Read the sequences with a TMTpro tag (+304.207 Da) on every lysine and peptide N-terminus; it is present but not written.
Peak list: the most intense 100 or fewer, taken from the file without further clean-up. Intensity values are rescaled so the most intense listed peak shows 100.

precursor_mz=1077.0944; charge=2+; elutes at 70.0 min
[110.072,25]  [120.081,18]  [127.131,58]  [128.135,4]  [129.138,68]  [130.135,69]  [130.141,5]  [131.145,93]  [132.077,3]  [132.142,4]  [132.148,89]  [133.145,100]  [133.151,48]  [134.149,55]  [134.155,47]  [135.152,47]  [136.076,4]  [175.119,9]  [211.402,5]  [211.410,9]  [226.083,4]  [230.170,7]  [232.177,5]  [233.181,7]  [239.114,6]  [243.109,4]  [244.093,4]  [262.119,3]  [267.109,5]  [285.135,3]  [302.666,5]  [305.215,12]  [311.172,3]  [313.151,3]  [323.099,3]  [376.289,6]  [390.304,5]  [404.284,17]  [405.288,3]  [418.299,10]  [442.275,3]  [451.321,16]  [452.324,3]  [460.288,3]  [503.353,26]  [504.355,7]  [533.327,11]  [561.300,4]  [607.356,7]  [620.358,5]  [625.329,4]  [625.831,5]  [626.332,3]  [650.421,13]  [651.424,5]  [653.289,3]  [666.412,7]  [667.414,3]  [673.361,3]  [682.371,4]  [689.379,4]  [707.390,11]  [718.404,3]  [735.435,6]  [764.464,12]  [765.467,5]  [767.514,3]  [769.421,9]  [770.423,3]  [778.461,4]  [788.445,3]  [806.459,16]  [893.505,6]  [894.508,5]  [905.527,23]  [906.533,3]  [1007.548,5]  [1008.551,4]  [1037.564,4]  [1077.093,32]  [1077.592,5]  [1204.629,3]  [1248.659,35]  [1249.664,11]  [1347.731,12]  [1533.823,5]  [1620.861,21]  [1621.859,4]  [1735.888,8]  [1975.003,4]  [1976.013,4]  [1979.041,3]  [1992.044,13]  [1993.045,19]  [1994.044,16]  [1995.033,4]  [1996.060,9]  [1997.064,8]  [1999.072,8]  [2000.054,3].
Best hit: LDSSVVPNTVTEFAITR, probability 0.99
Molecular formula: C89[13C]7H158N22[15N]2O31; Error: +2.0 ppm; Explained intensity: 72%; Bond coverage: 10 of 16; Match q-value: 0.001; Source protein: Tenascin-R (Tnr, Q8BYI9); Residues: 906-922; Taxon: Mus musculus
Labelled peaks: [(133.15, "reporter ion"), (131.15, "reporter ion"), (132.15, "reporter ion"), (130.14, "reporter ion"), (129.14, "reporter ion"), (127.13, "reporter ion"), (134.15, "reporter ion"), (133.15, "reporter ion"), (135.15, "reporter ion"), (134.16, "reporter ion"), (1248.66, "y11"), (1077.09, "p++"), (905.53, "b6"), (1620.86, "y15"), (120.08, "F immonium"), (806.46, "b5"), (305.22, "tag ion"), (1347.73, "y12"), (707.39, "b4"), (533.33, "b2"), (1249.66, "y11 isotope"), (418.30, "b1"), (175.12, "y1"), (1735.89, "y16"), (607.36, "y5"), (1077.59, "p++ isotope"), (130.14, "reporter ion"), (1533.82, "y14"), (390.30, "a1"), (620.36, "b3"), (1621.86, "y15 isotope"), (778.46, "a5"), (132.14, "reporter ion"), (128.14, "reporter ion"), (689.38, "b4-H2O"), (1037.56, "y9"), (788.45, "b5-H2O"), (460.29, "y4"), (906.53, "b6 isotope"), (311.17, "int. VPN"), (442.28, "y4-H2O"), (313.15, "int. PNT")]

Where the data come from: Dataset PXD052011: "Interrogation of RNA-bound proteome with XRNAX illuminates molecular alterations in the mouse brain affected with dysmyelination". Species of origin: Mus musculus. Sample conditions: material: whole brain. Enzyme used for proteolysis: trypsin. Peptides were fragmented with HCD and the spectra were recorded on Q Exactive HF-X.